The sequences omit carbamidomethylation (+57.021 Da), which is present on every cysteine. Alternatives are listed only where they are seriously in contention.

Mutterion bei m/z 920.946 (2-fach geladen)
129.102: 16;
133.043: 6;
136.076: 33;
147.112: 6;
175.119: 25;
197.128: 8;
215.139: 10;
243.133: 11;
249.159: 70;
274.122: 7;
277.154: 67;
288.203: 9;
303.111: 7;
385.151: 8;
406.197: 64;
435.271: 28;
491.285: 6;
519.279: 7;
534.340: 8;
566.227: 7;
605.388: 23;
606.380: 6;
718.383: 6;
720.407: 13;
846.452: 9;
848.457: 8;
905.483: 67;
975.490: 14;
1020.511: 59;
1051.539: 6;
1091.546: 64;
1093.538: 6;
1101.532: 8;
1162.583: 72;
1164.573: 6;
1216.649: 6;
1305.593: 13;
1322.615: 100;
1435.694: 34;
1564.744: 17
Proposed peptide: YLEICAADGQDAVFLR, 99%
Calculated mass: 1839.8825 Da
Bonds covered: 13 of 15
Protein: Alpha-1-syntrophin (Snta1, Q61234)
Position in protein: 229-244
Species: Mus musculus
Observed mass: 1839.877 Da
Peak identities:
1322.615 y12
1162.583 y11
249.159 a2
905.483 y8
277.154 b2
406.197 b3
1091.546 y10
1020.511 y9
1435.694 y13
136.076 immonium Y
435.271 y3
175.119 y1
1564.744 y14
720.407 y6
1305.593 y12-NH3
243.133 internal-LE
215.139 internal-LE-CO
288.203 y2
848.457 y7
534.340 y4
519.279 b4
274.122 internal-IC
303.111 internal-CAA
491.285 a4
133.043 immonium C(cam)

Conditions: Organism(s): Mus musculus. The proteins underwent trypsin digestion. Setup: Q Exactive HF, HCD.